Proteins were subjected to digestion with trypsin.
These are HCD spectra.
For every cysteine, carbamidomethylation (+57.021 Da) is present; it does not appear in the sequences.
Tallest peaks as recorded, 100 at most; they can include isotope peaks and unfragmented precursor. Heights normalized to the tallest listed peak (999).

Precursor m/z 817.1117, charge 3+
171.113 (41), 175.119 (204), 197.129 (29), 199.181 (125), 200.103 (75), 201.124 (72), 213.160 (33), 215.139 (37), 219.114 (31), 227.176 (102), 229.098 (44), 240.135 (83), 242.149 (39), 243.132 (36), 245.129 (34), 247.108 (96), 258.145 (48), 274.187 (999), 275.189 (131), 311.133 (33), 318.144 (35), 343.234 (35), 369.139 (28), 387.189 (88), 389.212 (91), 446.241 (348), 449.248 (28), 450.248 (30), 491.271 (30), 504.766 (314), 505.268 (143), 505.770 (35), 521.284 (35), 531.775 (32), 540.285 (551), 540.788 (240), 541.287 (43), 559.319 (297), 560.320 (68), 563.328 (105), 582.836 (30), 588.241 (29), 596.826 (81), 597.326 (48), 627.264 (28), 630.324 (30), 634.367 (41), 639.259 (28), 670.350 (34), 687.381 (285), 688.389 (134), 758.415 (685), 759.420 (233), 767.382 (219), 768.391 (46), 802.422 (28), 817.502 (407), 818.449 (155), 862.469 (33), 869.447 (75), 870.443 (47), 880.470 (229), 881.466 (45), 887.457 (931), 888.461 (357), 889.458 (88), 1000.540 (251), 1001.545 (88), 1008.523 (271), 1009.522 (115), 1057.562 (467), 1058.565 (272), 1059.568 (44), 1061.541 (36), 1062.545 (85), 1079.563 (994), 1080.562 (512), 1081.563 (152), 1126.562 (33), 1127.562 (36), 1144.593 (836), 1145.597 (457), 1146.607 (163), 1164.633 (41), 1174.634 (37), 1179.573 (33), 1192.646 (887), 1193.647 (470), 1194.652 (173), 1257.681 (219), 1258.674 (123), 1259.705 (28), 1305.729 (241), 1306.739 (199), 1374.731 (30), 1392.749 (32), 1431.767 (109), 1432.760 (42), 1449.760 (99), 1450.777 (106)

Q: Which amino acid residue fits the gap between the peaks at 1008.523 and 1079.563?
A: The residue mass of alanine (A) is 71.037, which matches the gap of 71.040.

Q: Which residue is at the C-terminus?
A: Arginine, i.e. R.

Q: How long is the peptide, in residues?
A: 23 residues in total.

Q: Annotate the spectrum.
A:
175.119  y1 +R
274.187  y2 +V
389.212  y3 +D
559.319  y5 +LG
687.381  y6 +Q
758.415  y7 +A
887.457  y8 +E
1000.540  y9 +I
1057.562  y10 +G
1144.593  y11 +S
1257.681  y12 +I
247.108  b2 +[+42.0106]-FG
318.144  b3 +A
630.324  b6 +QLA
767.382  b7 +H
880.470  b8 +I
1008.523  b9 +Q
504.766  b9^2
1079.563  b10 +A
540.285  b10^2
1192.646  b11 +L
596.826  b11^2
1305.729  b12 +I
670.350  y6-NH3
869.447  y8-H2O
1127.562  y11-NH3
229.098  b2-H2O
1062.545  b10-NH3
531.775  b10-NH3^2
1174.634  b11-H2O
1431.767  b14-H2O
219.114  a2
171.113  internal GI
199.181  internal LI-CO
200.103  internal AQ
201.124  internal IS
215.139  internal IE-CO
227.176  internal LI
240.135  internal ISG-H2O
242.149  internal QL
243.132  internal IE
258.145  internal ISG
387.189  internal SGIE
450.248  internal QLAH
275.189  y2+i
505.268  b9^2+i
505.770  b9^2+2i
540.788  b10^2+i
541.287  b10^2+2i
560.320  y5+i
597.326  b11^2+i
688.389  y6+i
759.420  y7+i
768.391  b7+i
870.443  y8-H2O+i
888.461  y8+i
889.458  y8+2i
1001.545  y9+i
1009.522  b9+i
1058.565  y10+i
1059.568  y10+2i
1080.562  b10+i
1081.563  b10+2i
1145.597  y11+i
1146.607  y11+2i
1193.647  b11+i
1194.652  b11+2i
1258.674  y12+i
1306.739  b12+i
1432.760  b14-H2O+i

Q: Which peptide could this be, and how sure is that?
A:
#1 [+42.0106]-FGAQLAHIQALISGIEAQLGDVR - 99%

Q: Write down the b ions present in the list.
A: b2, b3, b6, b7, b8, b9, b10, b11 and b12.

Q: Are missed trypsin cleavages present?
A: Zero.

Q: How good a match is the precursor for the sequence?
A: Calculated m/z 817.1114 implies an error of +0.3 ppm.